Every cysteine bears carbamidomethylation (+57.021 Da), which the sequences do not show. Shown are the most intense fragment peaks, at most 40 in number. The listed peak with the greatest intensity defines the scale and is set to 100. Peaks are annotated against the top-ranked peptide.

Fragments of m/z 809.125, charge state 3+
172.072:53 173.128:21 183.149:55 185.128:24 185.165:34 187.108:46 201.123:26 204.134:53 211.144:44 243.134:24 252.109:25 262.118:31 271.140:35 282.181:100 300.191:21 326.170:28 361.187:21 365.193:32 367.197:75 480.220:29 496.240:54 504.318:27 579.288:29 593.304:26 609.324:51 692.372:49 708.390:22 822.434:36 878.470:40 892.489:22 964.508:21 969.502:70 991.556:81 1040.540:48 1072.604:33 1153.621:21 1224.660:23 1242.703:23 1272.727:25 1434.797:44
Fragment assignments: 204.13 y2 | 367.20 y3 | 496.24 y4 | 609.32 y5 | 708.39 y6 | 822.43 y7 | 969.50 y8 | 1040.54 y9 | 1153.62 y10 | 1224.66 y11 | 1434.80 y13 | 187.11 b2 | 300.19 b3 | 878.47 b8 | 991.56 b9 | 1272.73 b12 | 282.18 b3-18 | 173.13 internal-SI-28 | 183.15 internal-IP-28 | 185.13 internal-IA | 201.12 internal-SI | 211.14 internal-IP | 243.13 internal-IE | 252.11 internal-NH | 262.12 internal-FN | 361.19 internal-FNV | 365.19 internal-INH | 480.22 internal-DINH
Suggested sequence: VSIVDINHIPIALAFNVIEYGK (prob. 0.99)
Formula: C114H181N27O31
Calculated monoisotopic mass: 2424.3417 Da
Matched intensity: 75%
Backbone bonds with an ion: 14 of 21
Protein's organism: Aliivibrio salmonicida
Residues whose order the peaks leave open: V1-S2, V4-H8, P10-I11, G21-K22

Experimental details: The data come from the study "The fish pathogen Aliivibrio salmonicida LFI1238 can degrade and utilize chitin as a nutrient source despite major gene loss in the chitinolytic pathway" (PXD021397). Sample from Aliivibrio salmonicida LFI1238. Recorded for this sample: strain: LFI1238; medium: minimal medium with 1% beta-chitin as sole carbon source; time: mid-exponential phase. Proteins were proteolysed with trypsin. Note that the data were acquired on Q Exactive with HCD fragmentation.